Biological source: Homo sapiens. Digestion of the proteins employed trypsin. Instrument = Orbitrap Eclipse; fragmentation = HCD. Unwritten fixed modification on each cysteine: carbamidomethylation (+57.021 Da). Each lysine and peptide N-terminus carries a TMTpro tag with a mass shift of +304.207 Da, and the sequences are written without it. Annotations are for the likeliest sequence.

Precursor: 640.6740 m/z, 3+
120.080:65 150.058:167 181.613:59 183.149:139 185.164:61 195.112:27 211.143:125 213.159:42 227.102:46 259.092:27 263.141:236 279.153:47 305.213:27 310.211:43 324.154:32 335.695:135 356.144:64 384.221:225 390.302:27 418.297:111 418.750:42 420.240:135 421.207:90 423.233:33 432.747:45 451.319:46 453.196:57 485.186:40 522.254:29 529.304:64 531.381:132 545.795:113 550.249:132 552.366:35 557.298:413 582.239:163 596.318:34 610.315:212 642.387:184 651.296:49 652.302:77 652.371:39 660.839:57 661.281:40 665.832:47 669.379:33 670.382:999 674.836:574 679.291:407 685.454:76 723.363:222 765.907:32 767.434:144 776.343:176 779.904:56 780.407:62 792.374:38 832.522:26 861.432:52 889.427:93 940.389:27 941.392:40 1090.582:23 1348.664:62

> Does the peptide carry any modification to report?
Negative.

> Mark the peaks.
- b3, 670.382
- b9^2, 674.836
- b2, 557.298
- PPPEEE internal, 679.291
- y2, 263.141
- b4^2, 384.221
- b10^2, 723.363
- b8^2, 610.315
- a3, 642.387
- y1, 150.058
- PPEEE internal, 582.239
- b4, 767.434
- LP-28 internal, 183.149
- b1, 420.240
- b3^2, 335.695
- PPPEE internal, 550.249
- LP internal, 211.143
- b7^2, 545.795
- PPPE internal, 421.207
- PEE internal, 356.144
- a2, 529.304
- b11^2 M+1, 780.407
- b9, 1348.664
- LV-28 internal, 185.164
- PPEE internal, 453.196
- b11^2, 779.904
- b2^2, 279.153
- b9-18^2, 665.832
- PE internal, 227.102
- b5^2, 432.747
- PLV internal, 310.211
- LV internal, 213.159
- PEEE internal, 485.186
- b3-18, 652.371
- PPE internal, 324.154
- whole tag, 305.213
- PP internal, 195.112
- EE internal, 259.092
- b7, 1090.582

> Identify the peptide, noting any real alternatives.
DHLPPPEEEPLVLM
Match confidence: firm, 99%
Next best: none

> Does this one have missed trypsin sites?
None.